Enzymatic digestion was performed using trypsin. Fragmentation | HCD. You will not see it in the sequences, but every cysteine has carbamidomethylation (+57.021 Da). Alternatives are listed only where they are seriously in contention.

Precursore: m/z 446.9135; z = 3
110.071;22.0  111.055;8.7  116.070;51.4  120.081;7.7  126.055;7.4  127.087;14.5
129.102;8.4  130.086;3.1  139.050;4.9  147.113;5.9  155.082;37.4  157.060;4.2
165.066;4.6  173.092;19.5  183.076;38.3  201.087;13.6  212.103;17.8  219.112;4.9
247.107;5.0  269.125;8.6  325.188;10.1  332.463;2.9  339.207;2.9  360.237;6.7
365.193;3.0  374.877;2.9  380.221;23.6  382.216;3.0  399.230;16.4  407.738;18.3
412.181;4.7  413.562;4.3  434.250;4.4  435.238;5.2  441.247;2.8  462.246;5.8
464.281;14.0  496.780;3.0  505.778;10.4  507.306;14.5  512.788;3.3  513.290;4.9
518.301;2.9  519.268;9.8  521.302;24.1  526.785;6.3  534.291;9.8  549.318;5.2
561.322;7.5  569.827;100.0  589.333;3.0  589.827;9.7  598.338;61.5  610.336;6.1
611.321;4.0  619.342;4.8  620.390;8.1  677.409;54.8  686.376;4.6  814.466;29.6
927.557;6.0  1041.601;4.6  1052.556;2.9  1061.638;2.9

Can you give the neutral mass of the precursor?
Using (m/z − 1.00728) × 3, the mass is 1337.719 Da.

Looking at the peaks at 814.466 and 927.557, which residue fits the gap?
The gap equals 113.091 and corresponds to leucine or isoleucine (L/I), which has a residue mass of 113.084.

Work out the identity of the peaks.
mz,ion
110.07,immonium H
116.07,a1
120.08,immonium F
127.09,GP-CO internal
129.10,y1-H2O
130.09,y1-NH3
147.11,y1
155.08,GP internal
173.09,a2
183.08,b2-H2O
201.09,b2
212.10,PN internal
269.13,GPN internal
325.19,PNL internal
339.21,y6 2+
360.24,y3
365.19,NLH internal
380.22,y10 3+
399.23,y7-NH3 2+
407.74,y7 2+
412.18,b4
441.25,precursor-NH3 3+
462.25,PNLH internal
464.28,y8 2+
507.31,y4
512.79,y9-NH3 2+
519.27,PNLHG internal
521.30,y9 2+
561.32,y10-NH3 2+
569.83,y10 2+
589.83,y11-NH3 2+
598.34,y11 2+
620.39,y5
677.41,y6
814.47,y7
927.56,y8
1041.60,y9

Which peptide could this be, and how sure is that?
[Acetyl]-TGPNLHGLFGRK (99%)